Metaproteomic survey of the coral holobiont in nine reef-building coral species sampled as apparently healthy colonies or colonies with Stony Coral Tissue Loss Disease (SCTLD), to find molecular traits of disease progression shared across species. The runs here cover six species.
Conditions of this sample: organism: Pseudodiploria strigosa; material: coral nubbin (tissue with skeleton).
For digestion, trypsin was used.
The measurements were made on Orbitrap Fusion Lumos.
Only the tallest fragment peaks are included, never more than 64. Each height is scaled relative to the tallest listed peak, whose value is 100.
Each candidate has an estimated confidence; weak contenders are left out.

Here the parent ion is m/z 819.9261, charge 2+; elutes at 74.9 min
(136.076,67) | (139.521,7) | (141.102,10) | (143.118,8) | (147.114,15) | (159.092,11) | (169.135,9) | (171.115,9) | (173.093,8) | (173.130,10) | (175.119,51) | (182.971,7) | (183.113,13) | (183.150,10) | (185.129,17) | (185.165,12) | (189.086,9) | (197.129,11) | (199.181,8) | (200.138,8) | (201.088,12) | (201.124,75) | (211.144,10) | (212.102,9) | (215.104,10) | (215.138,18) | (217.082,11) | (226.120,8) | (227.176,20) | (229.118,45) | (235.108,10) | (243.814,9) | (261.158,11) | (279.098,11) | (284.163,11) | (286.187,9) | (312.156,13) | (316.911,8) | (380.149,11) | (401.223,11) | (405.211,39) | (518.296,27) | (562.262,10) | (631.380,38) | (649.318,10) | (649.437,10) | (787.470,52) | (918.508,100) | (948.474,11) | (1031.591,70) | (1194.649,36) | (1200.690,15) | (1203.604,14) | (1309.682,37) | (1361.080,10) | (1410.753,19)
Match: DLTDYLMRILTER
Confidence: 0.90
PTMs: none; Molecular formula: C71H119N19O23S; Precursor mass error: -4.3 ppm; Matched intensity: 68%; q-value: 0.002; Observed mass: 1637.838 Da
Explained peaks: y1 175.119, y3 405.211, y4 518.296, y5 631.380, y6 787.470, y7 918.508, y8 1031.591, y9 1194.649, y10 1309.682, y11 1410.753, b2 229.118, b3-H2O 312.156, a2 201.124, int(TD-CO) 189.086, int(LT-H2O) 197.129, int(IL-CO) 199.181, int(LT) 215.138, int(TD) 217.082, int(IL) 227.176, int(DY) 279.098, imm(Y) 136.076